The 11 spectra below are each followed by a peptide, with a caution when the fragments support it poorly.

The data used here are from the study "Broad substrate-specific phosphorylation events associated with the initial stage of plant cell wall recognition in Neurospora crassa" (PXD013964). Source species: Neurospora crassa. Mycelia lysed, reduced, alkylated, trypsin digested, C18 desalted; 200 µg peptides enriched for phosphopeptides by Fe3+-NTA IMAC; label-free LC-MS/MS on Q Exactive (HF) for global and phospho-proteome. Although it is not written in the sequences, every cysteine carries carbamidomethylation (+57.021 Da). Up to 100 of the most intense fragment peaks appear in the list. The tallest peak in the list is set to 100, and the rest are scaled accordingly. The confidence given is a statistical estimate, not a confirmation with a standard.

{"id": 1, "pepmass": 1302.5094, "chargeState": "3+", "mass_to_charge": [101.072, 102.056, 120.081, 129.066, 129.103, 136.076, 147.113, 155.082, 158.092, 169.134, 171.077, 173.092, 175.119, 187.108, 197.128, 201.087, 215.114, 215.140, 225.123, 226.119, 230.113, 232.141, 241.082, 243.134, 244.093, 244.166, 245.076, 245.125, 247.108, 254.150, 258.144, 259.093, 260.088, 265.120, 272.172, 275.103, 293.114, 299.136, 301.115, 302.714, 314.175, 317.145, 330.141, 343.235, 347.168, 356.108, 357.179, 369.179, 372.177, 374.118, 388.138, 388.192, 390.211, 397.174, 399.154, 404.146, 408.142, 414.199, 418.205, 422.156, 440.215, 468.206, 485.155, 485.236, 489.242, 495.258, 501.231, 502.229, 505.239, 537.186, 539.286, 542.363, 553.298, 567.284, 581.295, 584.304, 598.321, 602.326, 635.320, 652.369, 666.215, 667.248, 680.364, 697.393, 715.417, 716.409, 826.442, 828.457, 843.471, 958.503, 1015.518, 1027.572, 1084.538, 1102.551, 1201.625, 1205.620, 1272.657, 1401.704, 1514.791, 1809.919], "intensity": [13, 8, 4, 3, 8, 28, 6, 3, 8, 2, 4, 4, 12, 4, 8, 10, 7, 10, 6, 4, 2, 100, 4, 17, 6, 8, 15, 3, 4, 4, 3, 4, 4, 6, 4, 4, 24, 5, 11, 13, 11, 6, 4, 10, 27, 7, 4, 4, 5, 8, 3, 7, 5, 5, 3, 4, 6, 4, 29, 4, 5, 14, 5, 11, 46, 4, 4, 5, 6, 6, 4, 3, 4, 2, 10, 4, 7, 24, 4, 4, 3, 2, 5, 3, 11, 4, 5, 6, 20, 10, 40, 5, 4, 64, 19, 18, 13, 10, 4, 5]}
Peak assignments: no ion series assigned
Match: no reliable match

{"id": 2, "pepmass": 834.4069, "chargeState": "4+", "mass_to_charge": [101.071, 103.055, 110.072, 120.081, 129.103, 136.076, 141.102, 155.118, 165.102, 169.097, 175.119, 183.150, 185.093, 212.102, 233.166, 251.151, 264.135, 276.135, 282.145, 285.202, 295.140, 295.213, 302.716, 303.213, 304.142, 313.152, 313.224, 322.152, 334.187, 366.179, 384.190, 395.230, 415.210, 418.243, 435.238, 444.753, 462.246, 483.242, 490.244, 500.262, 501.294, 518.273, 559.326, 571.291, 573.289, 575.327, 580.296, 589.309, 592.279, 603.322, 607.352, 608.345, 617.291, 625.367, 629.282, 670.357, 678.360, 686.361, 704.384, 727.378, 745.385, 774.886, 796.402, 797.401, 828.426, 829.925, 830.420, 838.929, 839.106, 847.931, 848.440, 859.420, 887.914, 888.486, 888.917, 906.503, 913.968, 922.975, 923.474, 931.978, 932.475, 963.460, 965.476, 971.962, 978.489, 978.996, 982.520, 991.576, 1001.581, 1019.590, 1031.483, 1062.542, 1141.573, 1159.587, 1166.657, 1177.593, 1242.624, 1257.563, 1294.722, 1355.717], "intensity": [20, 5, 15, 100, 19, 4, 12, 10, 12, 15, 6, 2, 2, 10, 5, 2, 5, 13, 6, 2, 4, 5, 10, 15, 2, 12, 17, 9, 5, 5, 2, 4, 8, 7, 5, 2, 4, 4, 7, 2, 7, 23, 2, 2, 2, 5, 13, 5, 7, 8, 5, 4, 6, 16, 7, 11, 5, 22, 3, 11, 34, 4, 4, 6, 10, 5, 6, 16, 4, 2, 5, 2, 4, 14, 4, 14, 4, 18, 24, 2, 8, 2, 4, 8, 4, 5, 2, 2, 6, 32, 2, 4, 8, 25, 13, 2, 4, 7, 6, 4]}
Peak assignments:
101.071 → imm. Q
110.072 → imm. H
120.081 → imm. F
129.103 → y1-18
141.102 → int(AP-28)
169.097 → int(AP)
185.093 → int(PS)
212.102 → int(PN)
251.151 → int(HI)
264.135 → int(PPS-18)
276.135 → int(FQ)
282.145 → int(PPS)
285.202 → y2-18
295.140 → int(PNT-18)
295.213 → b3-18
303.213 → y2
304.142 → int(PSH-18)
313.152 → int(PNT)
313.224 → b3
322.152 → int(PSH)
384.190 → int(APNT)
395.230 → int(PPSL)
418.243 → y3
435.238 → int(PSHI)
444.753 → b9-18^2
483.242 → y8-98^2
490.244 → int(PAPSH)
501.294 → b10-18^2
580.296 → y10-98^2
603.322 → int(PAPSHI)
607.352 → b6-18
608.345 → b6-17
625.367 → b6
629.282 → y10^2
670.357 → int(PPSLFQ)
727.378 → y6-18
745.385 → y6
828.426 → y7-98
887.914 → y15-98^2
888.486 → b9-18
906.503 → b9
965.476 → y8-98
971.962 → y17-98^2
1001.581 → b10-18
1019.590 → b10
1062.542 → y9-98
1159.587 → y10-98
1166.657 → b11
1257.563 → y10
1294.722 → b12
Match: KLAPNTPPSLFQPAPSHIT[Phospho]PPHT[Phospho]PTEDRK, probability 0.70; else KLAPNTPPSLFQPAPS[Phospho]HITPPHT[Phospho]PTEDRK, probability 0.25

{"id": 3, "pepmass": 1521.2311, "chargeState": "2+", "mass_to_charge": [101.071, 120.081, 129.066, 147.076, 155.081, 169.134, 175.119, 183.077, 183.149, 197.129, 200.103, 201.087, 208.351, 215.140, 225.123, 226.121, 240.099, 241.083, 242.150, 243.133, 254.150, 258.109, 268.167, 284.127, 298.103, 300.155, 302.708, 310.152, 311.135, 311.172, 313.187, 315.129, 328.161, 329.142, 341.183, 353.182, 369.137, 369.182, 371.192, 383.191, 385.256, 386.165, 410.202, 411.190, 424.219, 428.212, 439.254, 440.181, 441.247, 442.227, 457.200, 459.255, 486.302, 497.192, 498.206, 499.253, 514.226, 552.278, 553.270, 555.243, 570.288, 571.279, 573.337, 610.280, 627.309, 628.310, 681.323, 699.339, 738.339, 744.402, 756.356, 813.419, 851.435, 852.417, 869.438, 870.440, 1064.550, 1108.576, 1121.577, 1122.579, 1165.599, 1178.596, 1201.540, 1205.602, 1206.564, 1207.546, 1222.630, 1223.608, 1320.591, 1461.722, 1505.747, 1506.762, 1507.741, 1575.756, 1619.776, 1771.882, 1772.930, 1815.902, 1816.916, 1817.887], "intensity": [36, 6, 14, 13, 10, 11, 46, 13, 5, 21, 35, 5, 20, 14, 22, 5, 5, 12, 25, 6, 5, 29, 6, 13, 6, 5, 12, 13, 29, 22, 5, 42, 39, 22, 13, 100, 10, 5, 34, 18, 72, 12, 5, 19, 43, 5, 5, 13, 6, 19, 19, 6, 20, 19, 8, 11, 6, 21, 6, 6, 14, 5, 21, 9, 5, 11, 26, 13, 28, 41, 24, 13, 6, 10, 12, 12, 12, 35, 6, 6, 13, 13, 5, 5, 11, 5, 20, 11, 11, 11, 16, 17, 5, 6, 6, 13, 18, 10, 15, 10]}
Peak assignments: no ion series assigned
Match: unassigned

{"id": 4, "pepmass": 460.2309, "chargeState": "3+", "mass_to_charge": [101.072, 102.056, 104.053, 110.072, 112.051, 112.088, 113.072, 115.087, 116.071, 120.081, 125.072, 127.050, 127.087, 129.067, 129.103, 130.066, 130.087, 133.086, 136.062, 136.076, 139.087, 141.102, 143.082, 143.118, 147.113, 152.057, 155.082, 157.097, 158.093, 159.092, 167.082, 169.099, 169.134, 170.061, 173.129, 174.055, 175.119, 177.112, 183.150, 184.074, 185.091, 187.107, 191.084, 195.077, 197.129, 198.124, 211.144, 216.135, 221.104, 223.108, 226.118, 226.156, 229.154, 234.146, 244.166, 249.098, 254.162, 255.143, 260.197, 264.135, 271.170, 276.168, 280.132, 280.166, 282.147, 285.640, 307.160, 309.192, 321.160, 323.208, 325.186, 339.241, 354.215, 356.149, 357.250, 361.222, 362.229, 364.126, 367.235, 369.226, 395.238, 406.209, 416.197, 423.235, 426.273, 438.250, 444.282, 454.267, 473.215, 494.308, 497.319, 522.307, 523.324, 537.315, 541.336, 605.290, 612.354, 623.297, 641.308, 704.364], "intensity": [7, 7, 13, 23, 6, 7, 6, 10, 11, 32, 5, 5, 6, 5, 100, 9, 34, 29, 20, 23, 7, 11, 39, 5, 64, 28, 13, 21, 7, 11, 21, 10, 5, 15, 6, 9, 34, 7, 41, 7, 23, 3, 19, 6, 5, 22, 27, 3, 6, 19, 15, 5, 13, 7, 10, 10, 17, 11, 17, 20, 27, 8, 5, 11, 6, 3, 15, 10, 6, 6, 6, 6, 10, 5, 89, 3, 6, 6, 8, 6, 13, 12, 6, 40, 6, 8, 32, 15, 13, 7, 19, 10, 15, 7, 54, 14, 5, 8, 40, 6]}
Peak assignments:
104.053 → imm. M
129.103 → y1-18
130.087 → y1-17
147.113 → y1
226.118 → int(GPA)
260.197 → y2
264.135 → int(PSP-18)
271.170 → y5^2
282.147 → int(PSP)
285.640 → b6-98^2
321.160 → b7-98^2
325.186 → int(GPAV)
339.241 → y3-18
354.215 → int(KGPA)
357.250 → y3
416.197 → b4-98
426.273 → y4-18
444.282 → y4
473.215 → b5-98
523.324 → y5-18
541.336 → y5
641.308 → b7-98
Match: S[Phospho]MSKGPAVPSPLK, probability 0.50; else SMS[Phospho]KGPAVPSPLK, probability 0.45

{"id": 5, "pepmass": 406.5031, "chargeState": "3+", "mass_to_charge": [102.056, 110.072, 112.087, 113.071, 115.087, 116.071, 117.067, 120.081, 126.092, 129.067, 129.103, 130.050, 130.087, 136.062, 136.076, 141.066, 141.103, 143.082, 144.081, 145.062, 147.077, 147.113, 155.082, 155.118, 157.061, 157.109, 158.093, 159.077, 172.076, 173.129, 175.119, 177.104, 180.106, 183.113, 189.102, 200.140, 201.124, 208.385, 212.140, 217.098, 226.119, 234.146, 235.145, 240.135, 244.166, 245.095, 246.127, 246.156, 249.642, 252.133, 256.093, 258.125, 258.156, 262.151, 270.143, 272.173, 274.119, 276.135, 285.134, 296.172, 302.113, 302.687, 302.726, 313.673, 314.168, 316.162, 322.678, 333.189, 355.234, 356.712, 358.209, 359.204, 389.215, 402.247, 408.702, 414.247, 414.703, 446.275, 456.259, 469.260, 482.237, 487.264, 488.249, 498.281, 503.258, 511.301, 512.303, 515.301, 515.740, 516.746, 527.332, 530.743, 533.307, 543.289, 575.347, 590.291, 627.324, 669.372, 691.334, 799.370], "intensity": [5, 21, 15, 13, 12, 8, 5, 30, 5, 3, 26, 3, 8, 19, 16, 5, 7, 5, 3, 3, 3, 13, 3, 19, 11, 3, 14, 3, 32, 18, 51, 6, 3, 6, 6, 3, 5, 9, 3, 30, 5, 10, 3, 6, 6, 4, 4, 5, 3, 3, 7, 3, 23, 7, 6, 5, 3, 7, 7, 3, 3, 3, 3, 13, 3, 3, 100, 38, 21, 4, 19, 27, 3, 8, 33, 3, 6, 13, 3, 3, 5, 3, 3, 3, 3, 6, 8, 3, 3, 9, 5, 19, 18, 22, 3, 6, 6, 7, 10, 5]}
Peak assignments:
102.056 → imm. E
112.087 → imm. R-17
120.081 → imm. F
157.061 → b2-98
157.109 → y1-18
158.093 → y1-17
175.119 → y1
180.106 → y3^2
249.642 → y4-17^2
258.156 → y4^2
262.151 → y2
313.673 → y5-18^2
314.168 → y5-17^2
322.678 → y5^2
359.204 → y3
408.702 → y7^2
482.237 → y8^2
498.281 → y4-17
515.301 → y4
516.746 → y9-98^2
627.324 → y5-17
799.370 → y7-17
Match: SS[Phospho]FGDERPSR, probability 0.85; else S[Phospho]SFGDERPSR, probability 0.15

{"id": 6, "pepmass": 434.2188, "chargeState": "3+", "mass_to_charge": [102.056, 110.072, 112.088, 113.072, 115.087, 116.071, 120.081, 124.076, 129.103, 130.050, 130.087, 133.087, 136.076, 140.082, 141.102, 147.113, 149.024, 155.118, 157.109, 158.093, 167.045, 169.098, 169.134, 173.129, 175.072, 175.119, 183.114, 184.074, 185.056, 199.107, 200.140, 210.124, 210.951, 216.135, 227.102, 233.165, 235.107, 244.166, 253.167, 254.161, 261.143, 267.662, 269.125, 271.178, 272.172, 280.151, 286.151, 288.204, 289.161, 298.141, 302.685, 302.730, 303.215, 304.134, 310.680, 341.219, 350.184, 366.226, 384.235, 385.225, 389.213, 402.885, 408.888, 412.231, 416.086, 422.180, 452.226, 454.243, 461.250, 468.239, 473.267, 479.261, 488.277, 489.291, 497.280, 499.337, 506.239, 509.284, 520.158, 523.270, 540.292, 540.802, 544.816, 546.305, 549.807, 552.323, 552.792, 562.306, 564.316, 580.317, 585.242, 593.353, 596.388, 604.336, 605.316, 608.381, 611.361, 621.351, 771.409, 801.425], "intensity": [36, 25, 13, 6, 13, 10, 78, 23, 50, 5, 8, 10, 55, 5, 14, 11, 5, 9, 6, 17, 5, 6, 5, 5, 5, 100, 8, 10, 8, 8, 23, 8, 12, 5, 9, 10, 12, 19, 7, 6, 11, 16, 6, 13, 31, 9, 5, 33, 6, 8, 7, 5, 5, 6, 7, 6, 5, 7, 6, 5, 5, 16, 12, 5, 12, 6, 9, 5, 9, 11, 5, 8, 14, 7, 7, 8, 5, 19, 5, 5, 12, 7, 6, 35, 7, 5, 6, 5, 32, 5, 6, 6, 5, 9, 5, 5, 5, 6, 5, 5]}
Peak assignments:
102.056 → imm. E
112.088 → imm. R-17
120.081 → imm. F
157.109 → y1-18
158.093 → y1-17
175.119 → y1
200.140 → a2
210.124 → b2-18
271.178 → y2-17
288.204 → y2
366.226 → b3-18
384.235 → b3
454.243 → b4-17
488.277 → y8-98^2
540.292 → b5-98
544.816 → y9-98^2
546.305 → y4-18
564.316 → y4
Match: NIRSS[Phospho]VEFLR, probability 0.60; else NIRS[Phospho]SVEFLR, probability 0.40

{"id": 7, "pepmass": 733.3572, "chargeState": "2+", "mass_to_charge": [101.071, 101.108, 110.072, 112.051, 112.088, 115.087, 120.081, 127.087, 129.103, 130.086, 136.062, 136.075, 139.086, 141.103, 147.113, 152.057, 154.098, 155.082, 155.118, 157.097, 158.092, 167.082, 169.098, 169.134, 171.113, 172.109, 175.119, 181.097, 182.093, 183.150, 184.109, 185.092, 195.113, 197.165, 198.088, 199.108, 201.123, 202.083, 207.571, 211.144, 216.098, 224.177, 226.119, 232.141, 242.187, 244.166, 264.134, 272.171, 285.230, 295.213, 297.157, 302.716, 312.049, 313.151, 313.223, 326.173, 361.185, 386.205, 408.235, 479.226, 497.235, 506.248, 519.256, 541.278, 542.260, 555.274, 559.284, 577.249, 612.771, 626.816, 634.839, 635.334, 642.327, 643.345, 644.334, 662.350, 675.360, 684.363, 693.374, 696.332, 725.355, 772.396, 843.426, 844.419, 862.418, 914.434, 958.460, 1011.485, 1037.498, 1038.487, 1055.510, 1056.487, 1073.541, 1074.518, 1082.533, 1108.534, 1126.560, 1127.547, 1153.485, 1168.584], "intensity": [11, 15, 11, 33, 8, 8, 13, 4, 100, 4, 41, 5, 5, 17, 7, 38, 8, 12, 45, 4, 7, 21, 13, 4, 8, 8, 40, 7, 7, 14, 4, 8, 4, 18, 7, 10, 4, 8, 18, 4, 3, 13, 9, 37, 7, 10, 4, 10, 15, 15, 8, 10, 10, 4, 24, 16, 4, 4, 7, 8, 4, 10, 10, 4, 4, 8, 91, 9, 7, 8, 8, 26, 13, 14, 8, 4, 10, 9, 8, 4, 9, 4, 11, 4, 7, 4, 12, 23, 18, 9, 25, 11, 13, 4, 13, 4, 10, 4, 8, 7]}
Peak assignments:
101.108 → a1
112.088 → imm. R-17
158.092 → y1-17
175.119 → y1
224.177 → b2-18
232.141 → y2
242.187 → b2
285.230 → a3
295.213 → b3-18
313.151 → int(PTN)
313.223 → b3
361.185 → y3
541.278 → y5-18
542.260 → y5-17
559.284 → y5
577.249 → y10^2
612.771 → y11^2
642.327 → y6-98
684.363 → parent-98^2
958.460 → y9-98
1055.510 → y10-98
1126.560 → y11-98
1127.547 → y11-98 iso1
1153.485 → y10
Match: KIAPTNTT[Phospho]PTEGR, probability 0.95

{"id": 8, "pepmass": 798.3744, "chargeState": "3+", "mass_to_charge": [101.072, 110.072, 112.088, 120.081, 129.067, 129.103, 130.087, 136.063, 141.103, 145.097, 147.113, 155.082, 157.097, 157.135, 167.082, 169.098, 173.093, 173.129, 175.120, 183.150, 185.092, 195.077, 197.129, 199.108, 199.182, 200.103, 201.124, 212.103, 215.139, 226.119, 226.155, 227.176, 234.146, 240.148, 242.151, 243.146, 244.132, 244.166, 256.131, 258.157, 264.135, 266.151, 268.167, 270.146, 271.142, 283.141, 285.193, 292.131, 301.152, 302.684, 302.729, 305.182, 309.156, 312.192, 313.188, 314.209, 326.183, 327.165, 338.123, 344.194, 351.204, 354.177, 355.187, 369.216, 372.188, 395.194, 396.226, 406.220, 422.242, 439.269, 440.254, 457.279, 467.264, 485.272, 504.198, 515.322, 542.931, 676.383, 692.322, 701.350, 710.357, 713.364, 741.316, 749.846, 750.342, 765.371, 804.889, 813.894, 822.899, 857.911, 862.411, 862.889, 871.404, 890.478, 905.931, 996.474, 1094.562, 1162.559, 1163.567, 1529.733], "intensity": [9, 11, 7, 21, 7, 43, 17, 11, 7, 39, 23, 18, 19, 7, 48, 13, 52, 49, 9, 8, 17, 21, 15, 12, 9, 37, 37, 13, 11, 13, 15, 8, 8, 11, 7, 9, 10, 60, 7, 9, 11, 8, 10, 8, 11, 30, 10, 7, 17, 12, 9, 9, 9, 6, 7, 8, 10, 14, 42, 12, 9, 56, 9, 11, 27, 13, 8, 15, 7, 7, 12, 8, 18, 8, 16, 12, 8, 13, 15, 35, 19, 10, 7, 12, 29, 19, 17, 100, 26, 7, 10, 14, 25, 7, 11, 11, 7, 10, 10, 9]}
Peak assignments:
112.088 → imm. R-17
120.081 → imm. F
129.103 → y1-18
130.087 → y1-17
145.097 → a2
147.113 → y1
155.082 → b2-18
173.093 → b2
200.103 → int(AAG)
226.119 → b3-18
226.155 → y2-18
242.151 → int(GAL)
244.132 → b3
244.166 → y2
266.151 → int(PPA)
271.142 → int(AAGA)
283.141 → b4-18
301.152 → b4
313.188 → int(AGAL)
344.194 → a5
354.177 → b5-18
355.187 → b5-18 iso1
369.216 → int(ALPS)
372.188 → b5
395.194 → int(PPAE)
457.279 → a6
467.264 → b6-18
485.272 → b6
676.383 → y5
765.371 → y14-98^2
813.894 → y15-98^2
862.889 → y15^2
890.478 → y7
905.931 → y17-98^2
1163.567 → y10
1529.733 → y14-98
Match: TAAGALPSPPAES[Phospho]GSEVDRFEPK, probability 0.90; else TAAGALPSPPAESGS[Phospho]EVDRFEPK, probability 0.05

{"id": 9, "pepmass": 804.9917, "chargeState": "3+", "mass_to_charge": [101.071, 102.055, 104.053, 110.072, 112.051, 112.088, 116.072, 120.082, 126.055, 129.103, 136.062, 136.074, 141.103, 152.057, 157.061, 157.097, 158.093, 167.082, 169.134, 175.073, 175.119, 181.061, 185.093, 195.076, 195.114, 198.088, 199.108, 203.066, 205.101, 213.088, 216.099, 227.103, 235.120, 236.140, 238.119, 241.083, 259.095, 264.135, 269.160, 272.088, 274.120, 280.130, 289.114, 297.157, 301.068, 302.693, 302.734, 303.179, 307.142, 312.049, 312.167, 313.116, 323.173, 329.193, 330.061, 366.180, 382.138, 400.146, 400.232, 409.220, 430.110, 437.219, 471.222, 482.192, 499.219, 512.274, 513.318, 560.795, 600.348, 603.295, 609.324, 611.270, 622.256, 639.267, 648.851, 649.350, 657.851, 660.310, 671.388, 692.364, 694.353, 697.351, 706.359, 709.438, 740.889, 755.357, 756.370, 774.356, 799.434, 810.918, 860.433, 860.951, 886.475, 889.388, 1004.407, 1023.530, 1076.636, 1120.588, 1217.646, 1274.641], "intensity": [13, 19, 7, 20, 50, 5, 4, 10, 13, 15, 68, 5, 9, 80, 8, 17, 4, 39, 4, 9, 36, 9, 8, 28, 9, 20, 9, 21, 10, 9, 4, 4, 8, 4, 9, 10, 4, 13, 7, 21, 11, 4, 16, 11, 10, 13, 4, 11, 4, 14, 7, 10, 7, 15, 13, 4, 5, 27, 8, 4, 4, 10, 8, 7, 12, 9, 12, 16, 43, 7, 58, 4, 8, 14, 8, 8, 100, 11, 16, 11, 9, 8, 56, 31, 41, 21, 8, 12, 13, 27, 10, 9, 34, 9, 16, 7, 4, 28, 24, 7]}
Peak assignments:
101.071 → imm. Q
110.072 → imm. H
112.088 → imm. R-17
158.093 → y1-17
175.073 → a2
175.119 → y1
203.066 → b2
272.088 → b3-98
297.157 → int(QAP)
400.146 → b4-98
400.232 → y8^2
499.219 → b5-98
512.274 → y10^2
560.795 → y11^2
600.348 → y6
609.324 → y12^2
648.851 → y13-18^2
649.350 → y13-18^2 iso1
657.851 → y13^2
671.388 → y7
692.364 → y14-98^2
740.889 → y15-98^2
799.434 → y8
886.475 → y9
1023.530 → y10
1120.588 → y11
1217.646 → y12
Match: SDS[Phospho]QVS[Phospho]APS[Phospho]PPPHSQAPGGLTR, probability 0.85; else S[Phospho]DSQVS[Phospho]APS[Phospho]PPPHSQAPGGLTR, probability 0.15

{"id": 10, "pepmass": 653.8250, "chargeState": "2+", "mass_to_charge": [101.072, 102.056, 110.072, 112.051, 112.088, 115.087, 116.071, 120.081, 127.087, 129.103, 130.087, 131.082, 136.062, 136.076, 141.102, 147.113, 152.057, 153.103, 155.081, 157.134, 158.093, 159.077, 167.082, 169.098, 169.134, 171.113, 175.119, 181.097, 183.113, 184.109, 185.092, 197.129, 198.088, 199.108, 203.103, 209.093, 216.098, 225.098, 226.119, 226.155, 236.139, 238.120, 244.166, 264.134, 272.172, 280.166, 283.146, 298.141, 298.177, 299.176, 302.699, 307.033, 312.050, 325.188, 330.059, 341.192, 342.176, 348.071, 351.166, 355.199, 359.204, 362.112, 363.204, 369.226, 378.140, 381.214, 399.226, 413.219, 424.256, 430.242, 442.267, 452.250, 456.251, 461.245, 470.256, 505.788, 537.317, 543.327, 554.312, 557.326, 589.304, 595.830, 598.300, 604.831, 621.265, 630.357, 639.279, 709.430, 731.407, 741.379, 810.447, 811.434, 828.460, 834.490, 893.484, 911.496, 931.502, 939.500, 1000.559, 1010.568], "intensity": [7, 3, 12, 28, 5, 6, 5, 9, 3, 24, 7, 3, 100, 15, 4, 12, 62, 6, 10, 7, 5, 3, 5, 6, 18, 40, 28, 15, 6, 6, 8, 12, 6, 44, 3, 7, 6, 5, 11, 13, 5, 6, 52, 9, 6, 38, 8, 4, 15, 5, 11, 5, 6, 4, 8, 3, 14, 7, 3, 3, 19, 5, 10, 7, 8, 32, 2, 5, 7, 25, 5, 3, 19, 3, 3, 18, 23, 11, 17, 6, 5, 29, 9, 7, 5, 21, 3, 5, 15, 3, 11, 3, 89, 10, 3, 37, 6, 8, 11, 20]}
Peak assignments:
112.088 → imm. R-17
141.102 → int(AP-28)
158.093 → y1-17
167.082 → int(PS-18)
169.098 → int(AP)
169.134 → int(PV-28)
171.113 → a2
175.119 → y1
181.097 → b2-18
185.092 → int(PS)
197.129 → int(PV)
199.108 → b2
280.166 → b3-18
298.177 → b3
299.176 → b3 iso1
341.192 → y3-18
342.176 → y3-17
359.204 → y3
378.140 → int(PVT[Phospho])
381.214 → b4-98
399.226 → int(PTSI)
413.219 → y4-17
430.242 → y4
456.251 → y9-98^2
470.256 → int(PTSIA)
505.788 → y10-98^2
543.327 → y5
554.312 → y11-98^2
604.831 → parent-98^2
630.357 → y6
731.407 → y7
810.447 → y8-18
811.434 → y8-17
828.460 → y8
911.496 → y9-98
1010.568 → y10-98
Match: TPVT[Phospho]PTSIAPSR, probability 0.99

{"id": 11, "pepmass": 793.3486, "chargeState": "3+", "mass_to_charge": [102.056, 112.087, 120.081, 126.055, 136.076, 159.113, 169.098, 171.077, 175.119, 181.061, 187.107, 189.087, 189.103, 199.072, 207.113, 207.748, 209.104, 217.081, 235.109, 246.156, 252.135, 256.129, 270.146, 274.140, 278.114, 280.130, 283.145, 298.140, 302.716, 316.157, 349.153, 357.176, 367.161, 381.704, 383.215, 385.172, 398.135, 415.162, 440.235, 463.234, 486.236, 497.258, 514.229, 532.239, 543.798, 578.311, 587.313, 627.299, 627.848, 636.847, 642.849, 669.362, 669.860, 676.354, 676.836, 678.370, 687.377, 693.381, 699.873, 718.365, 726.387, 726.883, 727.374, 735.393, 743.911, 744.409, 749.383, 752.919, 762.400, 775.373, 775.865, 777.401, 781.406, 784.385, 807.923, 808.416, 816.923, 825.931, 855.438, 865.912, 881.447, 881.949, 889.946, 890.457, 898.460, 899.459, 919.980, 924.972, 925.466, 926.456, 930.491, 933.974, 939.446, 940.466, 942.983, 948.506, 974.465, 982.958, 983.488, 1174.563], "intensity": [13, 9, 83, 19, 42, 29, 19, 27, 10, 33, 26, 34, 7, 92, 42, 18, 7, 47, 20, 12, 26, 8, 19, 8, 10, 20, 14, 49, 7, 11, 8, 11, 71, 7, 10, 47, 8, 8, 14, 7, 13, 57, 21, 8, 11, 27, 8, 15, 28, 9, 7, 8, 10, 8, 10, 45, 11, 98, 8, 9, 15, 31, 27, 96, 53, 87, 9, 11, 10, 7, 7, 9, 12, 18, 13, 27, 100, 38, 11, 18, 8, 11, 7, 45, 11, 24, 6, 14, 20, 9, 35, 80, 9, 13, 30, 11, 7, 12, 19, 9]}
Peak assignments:
102.056 → a1
112.087 → imm. R-17
120.081 → imm. F
136.076 → imm. Y
189.087 → a2
199.072 → b2-18
217.081 → b2
246.156 → y2
256.129 → int(SVS-18)
274.140 → int(SVS)
298.140 → b3-18
381.704 → y8-98^2
383.215 → y3
385.172 → b4-18
440.235 → y4
497.258 → y5
532.239 → b5-18
543.798 → y11-98^2
627.299 → y12-98^2
676.354 → y7-17
676.836 → y13-98^2
693.381 → y7
762.400 → y8-98
784.385 → y15-98^2
865.912 → y16-98^2
930.491 → y10-98
939.446 → y17-98^2
982.958 → y18-98^2
Match: ESVSFYNTVS[Phospho]RPAS[Phospho]PVGGHRA, probability 0.45; else ESVS[Phospho]FYNTVSRPAS[Phospho]PVGGHRA, probability 0.35; else ESVSFYNT[Phospho]VSRPAS[Phospho]PVGGHRA, probability 0.10; else ES[Phospho]VSFYNTVSRPAS[Phospho]PVGGHRA, probability 0.05